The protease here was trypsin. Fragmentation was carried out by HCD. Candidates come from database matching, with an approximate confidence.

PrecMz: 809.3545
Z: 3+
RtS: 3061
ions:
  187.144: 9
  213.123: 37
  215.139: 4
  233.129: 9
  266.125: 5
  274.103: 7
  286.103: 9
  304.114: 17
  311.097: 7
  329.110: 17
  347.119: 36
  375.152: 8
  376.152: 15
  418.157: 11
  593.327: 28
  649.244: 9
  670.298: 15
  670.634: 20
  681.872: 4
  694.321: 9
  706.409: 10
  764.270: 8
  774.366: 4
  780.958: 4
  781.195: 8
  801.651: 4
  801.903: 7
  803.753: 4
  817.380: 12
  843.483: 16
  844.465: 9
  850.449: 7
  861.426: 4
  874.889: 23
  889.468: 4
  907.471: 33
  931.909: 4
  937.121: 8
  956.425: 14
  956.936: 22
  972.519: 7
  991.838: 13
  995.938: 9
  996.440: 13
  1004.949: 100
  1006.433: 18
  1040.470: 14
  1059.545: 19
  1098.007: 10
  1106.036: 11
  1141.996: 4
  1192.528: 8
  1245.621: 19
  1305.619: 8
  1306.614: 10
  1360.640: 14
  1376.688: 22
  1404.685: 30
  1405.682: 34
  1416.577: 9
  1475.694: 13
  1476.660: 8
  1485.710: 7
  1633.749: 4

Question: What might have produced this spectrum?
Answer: [Carbamyl]-TSDAPYDSADDWSEHISSSGKK
Estimated confidence: 0.99

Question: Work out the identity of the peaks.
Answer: 593.33 -> y6, 706.41 -> y7, 843.48 -> y8, 972.52 -> y9, 1059.55 -> y10, 1245.62 -> y11, 1360.64 -> y12, 1475.69 -> y13, 1633.75 -> y15, 817.38 -> y15^2, 874.89 -> y16^2, 956.43 -> y17^2, 1004.95 -> y18^2, 1040.47 -> y19^2, 347.12 -> b3, 418.16 -> b4, 995.94 -> y18-18^2, 996.44 -> y18-17^2, 329.11 -> b3-18, 274.10 -> internal-SDA, 376.15 -> internal-PYD, 649.24 -> internal-PYDSAD

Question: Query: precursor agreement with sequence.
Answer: Calc. m/z 809.3508, error +4.6 ppm.

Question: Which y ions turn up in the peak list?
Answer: y6, y7, y8, y9, y10, y11, y12, y13, y15, y16, y17, y18 and y19.

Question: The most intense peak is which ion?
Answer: The signal at m/z 1004.949 corresponds to y18^2, namely the last 18 residues (PYDSADDWSEHISSSGKK), charge 2+.